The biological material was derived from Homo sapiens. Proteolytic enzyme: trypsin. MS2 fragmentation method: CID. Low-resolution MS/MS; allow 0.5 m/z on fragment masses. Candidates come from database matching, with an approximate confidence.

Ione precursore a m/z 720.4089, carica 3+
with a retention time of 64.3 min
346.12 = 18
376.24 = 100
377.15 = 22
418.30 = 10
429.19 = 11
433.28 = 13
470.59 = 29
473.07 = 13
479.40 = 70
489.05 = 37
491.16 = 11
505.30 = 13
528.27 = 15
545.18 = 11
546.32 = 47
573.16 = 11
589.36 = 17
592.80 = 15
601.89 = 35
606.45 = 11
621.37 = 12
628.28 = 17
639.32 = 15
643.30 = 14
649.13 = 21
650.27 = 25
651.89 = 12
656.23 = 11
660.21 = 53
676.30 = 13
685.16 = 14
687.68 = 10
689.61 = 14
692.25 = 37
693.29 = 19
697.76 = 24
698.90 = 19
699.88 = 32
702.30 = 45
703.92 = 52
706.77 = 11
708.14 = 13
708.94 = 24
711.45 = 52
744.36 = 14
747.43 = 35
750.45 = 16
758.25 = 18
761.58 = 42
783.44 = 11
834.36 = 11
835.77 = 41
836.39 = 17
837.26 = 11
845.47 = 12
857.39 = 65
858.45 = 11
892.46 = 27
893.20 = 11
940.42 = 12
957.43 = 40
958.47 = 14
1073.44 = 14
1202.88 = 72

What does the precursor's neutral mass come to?
2158.205 Da, calculated as (m/z − 1.00728) × 3.

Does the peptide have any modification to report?
Reportable modification: yes; a TMT 6/10/11-plex tag on the N-terminus and a TMT 6/10/11-plex tag on K15.

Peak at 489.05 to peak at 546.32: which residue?
The gap comes to 57.27. The residue that fits is glycine (G), residue mass 57.02.

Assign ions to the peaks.
y1 at 376.24, y1 isotope at 377.15, y7++ at 479.40, y2 at 489.05, y3-H2O or b7-H2O++ at 528.27, y3 at 546.32, b8-H2O++ at 592.80, b8++ at 601.89, b3-NH3 at 628.28, b9++ at 650.27, y10++ at 651.89, y4 at 660.21, b10++ at 699.88, y5-NH3 at 744.36, b11++ at 750.45, b4 or y12++ at 758.25, y5 at 761.58, b13++ at 835.77, b5 at 857.39, b5 isotope at 858.45, b14++ or y14-H2O++ at 892.46, y7 at 957.43, y7 isotope at 958.47, b7 at 1073.44

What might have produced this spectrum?
  (tmt)-QWTLVSEEPVTNGLK(tmt) 0.99

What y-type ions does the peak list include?
y1, y2, y3, y4, y5, y7 and y10.

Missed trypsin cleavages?
No missed sites.

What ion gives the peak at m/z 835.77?
The peak at m/z 835.77 belongs to b13++, i.e. the first 13 residues (QWTLVSEEPVTNG), charge 2+.

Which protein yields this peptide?
Vang-like protein 2 (VANGL2, Q9ULK5), residues 459 to 473.